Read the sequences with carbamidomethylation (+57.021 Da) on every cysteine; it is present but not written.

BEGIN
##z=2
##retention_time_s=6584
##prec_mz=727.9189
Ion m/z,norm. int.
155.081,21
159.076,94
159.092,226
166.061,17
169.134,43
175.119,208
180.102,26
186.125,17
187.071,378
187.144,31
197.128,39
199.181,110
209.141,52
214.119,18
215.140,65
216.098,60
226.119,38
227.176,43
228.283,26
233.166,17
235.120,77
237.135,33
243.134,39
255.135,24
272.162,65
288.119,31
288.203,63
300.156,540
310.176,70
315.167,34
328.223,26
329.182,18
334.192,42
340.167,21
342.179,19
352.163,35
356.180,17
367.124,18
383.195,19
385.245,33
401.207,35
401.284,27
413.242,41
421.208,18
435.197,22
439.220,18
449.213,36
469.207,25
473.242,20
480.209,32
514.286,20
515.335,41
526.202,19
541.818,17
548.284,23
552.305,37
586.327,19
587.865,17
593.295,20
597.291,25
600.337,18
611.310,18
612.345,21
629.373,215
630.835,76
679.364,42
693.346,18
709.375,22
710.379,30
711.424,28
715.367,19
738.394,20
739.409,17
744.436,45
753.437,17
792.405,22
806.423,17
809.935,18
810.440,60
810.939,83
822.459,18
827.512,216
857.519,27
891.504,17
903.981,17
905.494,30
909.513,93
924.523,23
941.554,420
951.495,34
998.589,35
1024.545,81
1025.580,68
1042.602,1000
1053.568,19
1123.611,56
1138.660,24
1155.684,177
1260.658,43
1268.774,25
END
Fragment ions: y1 = 175.119, y2 = 288.203, y3 = 401.284, y4 = 515.335, y5 = 629.373, y7 = 827.512, y8 = 941.554, y9 = 1042.602, y10 = 1155.684, y11 = 1268.774, b2 = 187.071, b3 = 300.156, b4 = 413.242, b5 = 514.286, y5-NH3 = 612.345, y8-NH3 = 924.523, y9-NH3 = 1025.580, y10-NH3 = 1138.660, b6-NH3 = 611.310, b7-NH3 = 710.379, a2 = 159.076, a3 = 272.162, a4 = 385.245, int(NV-CO) = 186.125, int(IT-CO) = 187.144, int(IT-H2O) = 197.128, int(LI-CO) = 199.181, int(NV) = 214.119, int(IT) = 215.140, int(TN) = 216.098, int(LI) = 227.176, int(EL) = 243.134, int(TNV) = 315.167, int(LIT) = 328.223, int(ITN) = 329.182, int(NNL) = 342.179
Best hit: GELITNVVNNLIR, probability 99%
Modified residues: none | Elemental formula: C63H111N19O20 | Monoisotopic mass: 1453.8253 Da | Mass error: -1.4 ppm | Intensity explained: 66% | Backbone bonds with an ion: 10 of 12 | Protein: Uncharacterized protein (101746510, A0A8R2DMK0) | Location: 56-68 | Neutral mass: 1453.823 Da | Stretches of unproven order: G1-E2

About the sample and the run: Organism: Bombyx mori. The sample: material: whole animal; time: egg, freshly laid (white); stage: egg. Proteolytic enzyme: trypsin. Recorded with HCD fragmentation (instrument: Orbitrap Exploris 480).